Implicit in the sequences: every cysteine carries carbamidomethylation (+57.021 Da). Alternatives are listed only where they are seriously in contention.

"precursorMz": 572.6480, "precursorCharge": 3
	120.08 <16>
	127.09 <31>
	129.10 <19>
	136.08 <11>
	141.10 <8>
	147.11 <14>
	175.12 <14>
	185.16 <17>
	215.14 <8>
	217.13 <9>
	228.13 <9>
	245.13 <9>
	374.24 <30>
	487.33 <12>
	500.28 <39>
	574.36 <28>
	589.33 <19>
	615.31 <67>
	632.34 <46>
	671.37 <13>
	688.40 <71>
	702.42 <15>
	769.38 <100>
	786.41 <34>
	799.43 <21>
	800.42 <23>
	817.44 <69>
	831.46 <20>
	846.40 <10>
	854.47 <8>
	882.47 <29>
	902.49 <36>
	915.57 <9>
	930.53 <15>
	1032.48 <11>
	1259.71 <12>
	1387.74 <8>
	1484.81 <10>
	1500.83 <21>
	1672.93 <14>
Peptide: TRELDK[+43.0058]LENSLGGIK, probability 90%
Calculated mass: 1714.9214 Da
Mass error: +0.5 ppm
Explained intensity: 62%
Bonds covered: 9 of 14
Explained peaks: 129.10 [y1-H2O]; 147.11 [y1]; 228.13 [internal LGG]; 374.24 [y4]; 487.33 [y5]; 500.28 [b4]; 574.36 [y6]; 615.31 [b5]; 671.37 [y7-NH3]; 688.40 [y7]; 769.38 [b6-NH3]; 786.41 [b6]; 799.43 [y8-H2O]; 800.42 [y8-NH3]; 817.44 [y8]; 882.47 [b7-NH3]; 930.53 [y9]

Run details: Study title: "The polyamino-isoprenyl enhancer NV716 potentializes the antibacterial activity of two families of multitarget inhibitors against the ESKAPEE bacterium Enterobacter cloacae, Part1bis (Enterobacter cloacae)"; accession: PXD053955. Taxon: Enterobacter cloacae. Sample details: strain: ATCC 23355; material: cell lysate; extract: streptavidin enrichment of click-labelled proteins. The protease used was trypsin. Instrument for these spectra: Q Exactive Plus. Charge deconvolution was applied to those fragments whose charge was readable.